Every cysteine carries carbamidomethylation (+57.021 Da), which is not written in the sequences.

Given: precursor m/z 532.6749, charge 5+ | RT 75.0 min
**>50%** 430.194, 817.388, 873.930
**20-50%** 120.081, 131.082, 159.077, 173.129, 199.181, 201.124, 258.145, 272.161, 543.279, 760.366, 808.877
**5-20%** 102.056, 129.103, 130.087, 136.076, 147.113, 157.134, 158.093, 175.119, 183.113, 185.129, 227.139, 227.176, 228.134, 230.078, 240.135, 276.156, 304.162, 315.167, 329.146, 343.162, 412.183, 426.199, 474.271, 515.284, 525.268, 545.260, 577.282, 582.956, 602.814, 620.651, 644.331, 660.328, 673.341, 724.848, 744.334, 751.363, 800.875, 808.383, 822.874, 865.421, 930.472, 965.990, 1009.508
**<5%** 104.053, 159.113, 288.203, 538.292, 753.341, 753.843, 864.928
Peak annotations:
imm. E	102.056
y1-H2O	129.103
y1-NH3	130.087
int(SA-CO)	131.082
y1	147.113
int(AL-CO)	157.134
int(SA)	159.077
a2	173.129
b2-H2O	183.113
int(AL)	185.129
int(LL-CO)	199.181
b2	201.124
int(LL)	227.176
int(LN)	228.134
int(ND)	230.078
y2-H2O	258.145
int(SAL)	272.161
y2	276.156
b3	315.167
int(VND)	329.146
int(NDI)	343.162
b4-H2O	412.183
b4	430.194
y4-H2O	515.284
b5-H2O	525.268
y8^2	538.292
b5	543.279
y13^3	545.260
y14^3	582.956
y9^2	602.814
y15^3	620.651
y16^3	644.331
y10^2	660.328
y17^3	673.341
y11^2	724.848
y12-H2O^2	751.363
y12^2	760.366
y13-H2O^2	808.383
y13-NH3^2	808.877
y13^2	817.388
y14-H2O^2	864.928
y14-NH3^2	865.421
y14^2	873.930
y15^2	930.472
y16^2	965.990
y17^2	1009.508
Suggested sequence: TVNDIVSALLNAEDEKREEEKEK
Confidence: confident
Modified residues: none
Chemical formula: C111H187N31O44
Measured neutral mass: 2658.338 Da
Order not shown by the fragments: T1-V2, K16-K21

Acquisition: The sample material stems from Homo sapiens. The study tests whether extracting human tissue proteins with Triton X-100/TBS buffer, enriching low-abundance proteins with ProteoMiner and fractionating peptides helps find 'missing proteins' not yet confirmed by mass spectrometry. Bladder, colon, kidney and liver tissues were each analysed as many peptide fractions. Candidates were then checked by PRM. Recorded for this sample: material: kidney tissue; method: LC-MS/MS, Q Exactive HF. The digestion used trypsin. Fragmentation technique: HCD.